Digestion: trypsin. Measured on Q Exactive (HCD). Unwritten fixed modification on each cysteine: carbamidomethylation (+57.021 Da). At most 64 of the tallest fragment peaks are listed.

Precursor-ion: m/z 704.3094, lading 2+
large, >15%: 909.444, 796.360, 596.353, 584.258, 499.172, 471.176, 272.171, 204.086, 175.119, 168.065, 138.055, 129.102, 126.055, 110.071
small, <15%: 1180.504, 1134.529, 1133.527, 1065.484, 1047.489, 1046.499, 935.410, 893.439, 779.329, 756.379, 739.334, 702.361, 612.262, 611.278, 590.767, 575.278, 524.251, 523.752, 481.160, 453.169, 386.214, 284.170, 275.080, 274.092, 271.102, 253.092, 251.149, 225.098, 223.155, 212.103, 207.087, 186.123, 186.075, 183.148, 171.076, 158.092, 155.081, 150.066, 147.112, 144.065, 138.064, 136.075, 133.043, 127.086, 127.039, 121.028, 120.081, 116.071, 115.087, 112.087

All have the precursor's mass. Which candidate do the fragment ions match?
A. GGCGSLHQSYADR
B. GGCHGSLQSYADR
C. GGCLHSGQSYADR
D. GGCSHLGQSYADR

D
Matching b and y ions: 6 for A, 6 for B, 8 for C and 12 for D.

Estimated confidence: 99%
Explained peaks: imm. H 110.071, imm. R-NH3 112.087, imm. C(cam) 133.043, imm. Y 136.075, y1-NH3 158.092, y1 175.119, b3 275.080, a5 471.176, b5-H2O 481.160, b5 499.172, y9++ 523.752, y4 524.251, a6 584.258, y5 611.278, b6 612.262, y6 739.334, b8-H2O 779.329, y7 796.360, y8 909.444, y9 1046.499, y10 1133.527, y10 isotope 1134.529